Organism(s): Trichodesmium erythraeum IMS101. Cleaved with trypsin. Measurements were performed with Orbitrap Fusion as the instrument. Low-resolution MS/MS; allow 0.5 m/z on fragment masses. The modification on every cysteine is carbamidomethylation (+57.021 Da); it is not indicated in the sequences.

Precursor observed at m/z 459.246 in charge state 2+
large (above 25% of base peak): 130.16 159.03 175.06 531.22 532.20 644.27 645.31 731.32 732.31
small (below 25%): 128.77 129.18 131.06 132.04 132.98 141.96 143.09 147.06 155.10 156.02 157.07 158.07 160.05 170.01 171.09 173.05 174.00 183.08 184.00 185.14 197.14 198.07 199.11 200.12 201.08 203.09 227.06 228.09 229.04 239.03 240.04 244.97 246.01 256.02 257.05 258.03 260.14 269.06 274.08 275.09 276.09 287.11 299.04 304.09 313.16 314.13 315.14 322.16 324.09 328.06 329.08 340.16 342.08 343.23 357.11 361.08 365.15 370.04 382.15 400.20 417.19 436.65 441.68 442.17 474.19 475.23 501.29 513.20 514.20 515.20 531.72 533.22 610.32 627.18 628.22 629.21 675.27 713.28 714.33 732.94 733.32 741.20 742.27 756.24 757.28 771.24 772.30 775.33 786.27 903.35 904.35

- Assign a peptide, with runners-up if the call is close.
  - WSIGGIER	high, 99%

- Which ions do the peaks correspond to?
  175.06 = y1+, 246.01 = a2+, 256.02 = b2-H2O+, 257.05 = b2-NH3+ or y5-H2O++, 274.08 = b2+, 287.11 = y2-NH3+, 304.09 = y2+, 400.20 = y3-NH3+, 417.19 = y3+, 474.19 = y4+, 475.23 = y4+ isotope, 513.20 = y5-H2O+, 514.20 = y5-NH3+, 531.22 = y5+, 644.27 = y6+, 645.31 = y6+ isotope, 714.33 = y7-NH3+, 731.32 = y7+, 732.31 = y7+ isotope